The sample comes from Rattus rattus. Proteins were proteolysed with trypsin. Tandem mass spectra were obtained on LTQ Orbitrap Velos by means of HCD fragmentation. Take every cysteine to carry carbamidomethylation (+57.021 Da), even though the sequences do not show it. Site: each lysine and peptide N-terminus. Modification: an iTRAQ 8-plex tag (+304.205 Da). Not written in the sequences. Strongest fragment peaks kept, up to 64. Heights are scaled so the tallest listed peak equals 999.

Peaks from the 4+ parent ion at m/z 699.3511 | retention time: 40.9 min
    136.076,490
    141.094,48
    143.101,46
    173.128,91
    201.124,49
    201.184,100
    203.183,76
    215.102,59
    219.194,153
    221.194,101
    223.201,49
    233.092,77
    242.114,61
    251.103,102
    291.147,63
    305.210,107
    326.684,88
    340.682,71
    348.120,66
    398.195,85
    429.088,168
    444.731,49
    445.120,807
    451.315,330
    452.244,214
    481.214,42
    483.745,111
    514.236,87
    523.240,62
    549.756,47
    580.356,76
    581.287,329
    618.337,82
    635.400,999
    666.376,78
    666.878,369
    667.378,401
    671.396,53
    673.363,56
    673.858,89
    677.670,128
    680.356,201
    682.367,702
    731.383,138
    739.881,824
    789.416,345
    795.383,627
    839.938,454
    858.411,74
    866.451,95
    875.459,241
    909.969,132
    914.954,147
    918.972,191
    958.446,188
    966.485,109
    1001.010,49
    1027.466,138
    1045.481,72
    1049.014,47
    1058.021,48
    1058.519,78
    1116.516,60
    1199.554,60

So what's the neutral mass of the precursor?
First m/z − 1.00728, then × 4: 2793.375 Da.

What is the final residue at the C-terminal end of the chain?
The residue is lysine (K).

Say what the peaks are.
136.076 (Y immonium), 173.128 (internal TV-CO), 201.124 (internal TV), 215.102 (internal VD), 233.092 (internal YS-H2O), 251.103 (internal YS), 305.210 (intact tag), 451.315 (y1), 452.244 (b1), 483.745 (y5^2), 580.356 (y2), 581.287 (b2), 618.337 (y7^2), 673.363 (y8-H2O^2), 673.858 (y8-NH3^2), 680.356 (b3), 682.367 (y8^2), 731.383 (b4-CH4SO), 739.881 (y9^2), 789.416 (y10^2), 795.383 (b4), 839.938 (y11^2), 858.411 (b12^2), 866.451 (y12-H2O^2), 875.459 (y12^2), 909.969 (y13-H2O^2), 914.954 (b13^2), 918.972 (y13^2), 958.446 (b5), 966.485 (y5), 1027.466 (b6-H2O), 1045.481 (b6), 1049.014 (y15-H2O^2), 1058.021 (y15^2), 1058.519 (y15^2 13C), 1116.516 (b7), 1199.554 (b8-H2O)

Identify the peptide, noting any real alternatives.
{"M[Oxidation]EVDYSATVDQRLPECEK": 0.99}

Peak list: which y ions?
y1, y2, y5, y7, y8, y9, y10, y11, y12, y13 and y15.